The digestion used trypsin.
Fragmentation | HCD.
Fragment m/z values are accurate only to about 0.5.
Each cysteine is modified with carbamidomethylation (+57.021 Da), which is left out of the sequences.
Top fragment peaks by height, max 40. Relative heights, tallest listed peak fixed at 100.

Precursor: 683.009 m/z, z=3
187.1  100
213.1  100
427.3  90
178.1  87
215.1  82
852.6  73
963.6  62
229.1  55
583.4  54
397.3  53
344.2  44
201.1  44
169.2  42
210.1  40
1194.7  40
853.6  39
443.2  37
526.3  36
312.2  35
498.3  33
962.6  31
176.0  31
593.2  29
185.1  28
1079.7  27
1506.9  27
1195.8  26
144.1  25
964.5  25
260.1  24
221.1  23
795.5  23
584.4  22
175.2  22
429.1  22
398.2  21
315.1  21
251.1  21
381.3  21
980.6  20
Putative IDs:
1) VDIDVPDVDVQGPDWHLK (prob. 0.70)
2) VDVDIPDVDVQGPDWHLK (prob. 0.20)
More than one sequence is compatible with the scan.
Observed mass: 2046.005 Da
Identified fragments for the first candidate: 187.1 -> a(2); 215.1 -> b(2); 852.6 -> y(7); 583.4 -> y(4); 397.3 -> y(3); 1194.7 -> y(10); 443.2 -> b(4); 1079.7 -> y(9); 260.1 -> y(2); 795.5 -> y(6); 584.4 -> y(4) 13C; 980.6 -> y(8)